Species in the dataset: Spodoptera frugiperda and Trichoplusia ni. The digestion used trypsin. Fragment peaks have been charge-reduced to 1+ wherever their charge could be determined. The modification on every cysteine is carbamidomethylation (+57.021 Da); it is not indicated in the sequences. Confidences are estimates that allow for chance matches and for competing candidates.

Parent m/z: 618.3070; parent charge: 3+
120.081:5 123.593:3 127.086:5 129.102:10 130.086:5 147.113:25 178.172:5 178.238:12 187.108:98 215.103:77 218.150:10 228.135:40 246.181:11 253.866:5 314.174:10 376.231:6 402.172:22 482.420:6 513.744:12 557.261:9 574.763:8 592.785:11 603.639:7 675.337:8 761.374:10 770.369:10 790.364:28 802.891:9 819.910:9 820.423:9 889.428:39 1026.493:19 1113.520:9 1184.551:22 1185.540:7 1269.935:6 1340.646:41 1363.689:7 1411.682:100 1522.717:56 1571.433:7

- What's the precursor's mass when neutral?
  Applying (m/z − 1.00728) × 3 yields 1851.899 Da.

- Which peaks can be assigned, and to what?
  147.113 is y1 | 246.181 is y2 | 123.593 is y2++ | 675.337 is y6 | 790.364 is y7 | 889.428 is y8 | 1026.493 is y9 | 513.744 is y9++ | 1113.520 is y10 | 557.261 is y10++ | 1184.551 is y11 | 592.785 is y11++ | 1340.646 is y13 | 1411.682 is y14 | 770.369 is y15++ | 819.910 is y16++ | 215.103 is b2 | 314.174 is b3 | 129.102 is y1-H2O | 130.086 is y1-NH3 | 1522.717 is y15-NH3 | 761.374 is y15-H2O++ | 187.108 is a2 | 228.135 is internal VQ

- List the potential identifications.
  DVVQAGVASHVDGQDEVK (confidence 99%)

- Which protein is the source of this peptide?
  Innexin (LOC118262494, Q6XZI1, Spodoptera frugiperda), residues 87 to 104; it is shared, with other genes numbering 2.

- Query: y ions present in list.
  y1, y2, y6, y7, y8, y9, y10, y11, y13, y14, y15 and y16.

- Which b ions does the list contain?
  b2 and b3.